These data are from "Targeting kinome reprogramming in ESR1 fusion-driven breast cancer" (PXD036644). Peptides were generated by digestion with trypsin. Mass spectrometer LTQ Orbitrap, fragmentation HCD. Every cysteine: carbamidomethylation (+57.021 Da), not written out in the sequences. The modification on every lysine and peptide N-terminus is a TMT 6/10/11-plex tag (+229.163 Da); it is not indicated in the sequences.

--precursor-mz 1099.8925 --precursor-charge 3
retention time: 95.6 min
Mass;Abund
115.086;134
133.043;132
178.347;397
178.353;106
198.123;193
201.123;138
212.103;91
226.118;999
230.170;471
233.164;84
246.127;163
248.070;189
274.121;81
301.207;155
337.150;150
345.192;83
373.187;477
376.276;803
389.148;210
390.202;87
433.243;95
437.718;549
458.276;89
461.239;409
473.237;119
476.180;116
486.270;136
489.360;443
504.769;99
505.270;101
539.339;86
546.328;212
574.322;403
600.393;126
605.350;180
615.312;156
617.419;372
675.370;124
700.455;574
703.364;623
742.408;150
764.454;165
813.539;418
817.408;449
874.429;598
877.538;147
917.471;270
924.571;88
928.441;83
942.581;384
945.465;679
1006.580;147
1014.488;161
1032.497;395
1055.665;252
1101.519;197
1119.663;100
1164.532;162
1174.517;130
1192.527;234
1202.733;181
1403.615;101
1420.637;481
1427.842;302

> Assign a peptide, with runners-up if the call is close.
ACIENGASCIDISGEPQFLELM[Oxidation]QLK (99%)

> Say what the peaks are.
- 133.043: immonium C(cam)
- 198.123: int(PQ-28)
- 201.123: int(IS)
- 226.118: int(PQ)
- 230.170: cleaved tag
- 246.127: int(CI-28)
- 248.070: int(SC)
- 274.121: int(CI)
- 301.207: b1
- 373.187: int(PQF)
- 376.276: y1
- 389.148: int(CID)
- 390.202: int(FLE)
- 433.243: a2
- 461.239: b2
- 476.180: int(SCID)
- 486.270: int(PQFL)
- 489.360: y2
- 546.328: a3
- 574.322: b3
- 600.393: y3-17
- 615.312: int(PQFLE)
- 617.419: y3
- 675.370: a4
- 700.455: y4-64
- 703.364: b4
- 764.454: y4
- 813.539: y5-64
- 817.408: b5
- 874.429: b6
- 877.538: y5
- 917.471: a7
- 928.441: b7-17
- 942.581: y6-64
- 945.465: b7
- 1006.580: y6
- 1014.488: b8-18
- 1032.497: b8
- 1055.665: y7-64
- 1119.663: y7
- 1164.532: a9
- 1174.517: b9-18
- 1192.527: b9
- 1202.733: y8-64
- 1403.615: b11-17
- 1420.637: b11
- 1427.842: y10-64

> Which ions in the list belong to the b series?
b1, b2, b3, b4, b5, b6, b7, b8, b9 and b11.

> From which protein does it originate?
Saccharopine dehydrogenase-like oxidoreductase (SCCPDH, Q8NBX0, Homo sapiens), residues 112 to 136.

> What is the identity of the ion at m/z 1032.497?
m/z 1032.497, ion b8, the first 8 residues (ACIENGAS), charge 1+.